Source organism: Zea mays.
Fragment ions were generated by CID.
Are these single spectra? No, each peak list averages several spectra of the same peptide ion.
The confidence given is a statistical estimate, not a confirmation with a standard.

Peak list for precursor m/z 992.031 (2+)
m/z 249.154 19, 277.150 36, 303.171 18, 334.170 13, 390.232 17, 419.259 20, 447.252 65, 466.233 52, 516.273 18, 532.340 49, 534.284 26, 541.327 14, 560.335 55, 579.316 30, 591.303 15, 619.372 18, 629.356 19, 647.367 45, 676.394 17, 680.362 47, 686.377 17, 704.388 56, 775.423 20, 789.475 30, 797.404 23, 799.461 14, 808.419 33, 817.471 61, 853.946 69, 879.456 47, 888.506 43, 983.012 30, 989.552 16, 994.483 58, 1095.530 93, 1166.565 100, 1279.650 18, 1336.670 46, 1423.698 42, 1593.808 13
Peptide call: LYIGLSGLATDAQTLYQR - almost certain, 99%
Modified residues: none
Bonds covered: 15 of 17
Residues whose order the peaks leave open: L1-Y2, Q17-R18
What each peak is: 249.15 -> a2, 277.15 -> b2, 303.17 -> y2, 334.17 -> int(YIG), 390.23 -> b3, 419.26 -> a4, 447.25 -> b4, 466.23 -> y3, 532.34 -> a5, 560.34 -> b5, 579.32 -> y4, 619.37 -> a6, 629.36 -> b6-H2O, 647.37 -> b6, 676.39 -> a7, 680.36 -> y5, 686.38 -> b7-H2O, 704.39 -> b7, 789.48 -> a8, 797.40 -> y15++, 799.46 -> b8-H2O, 808.42 -> y6, 817.47 -> b8, 853.95 -> y16++, 879.46 -> y7, 888.51 -> b9, 983.01 -> parent-H2O++, 989.55 -> b10, 994.48 -> y8, 1095.53 -> y9, 1166.57 -> y10, 1279.65 -> y11, 1336.67 -> y12, 1423.70 -> y13, 1593.81 -> y15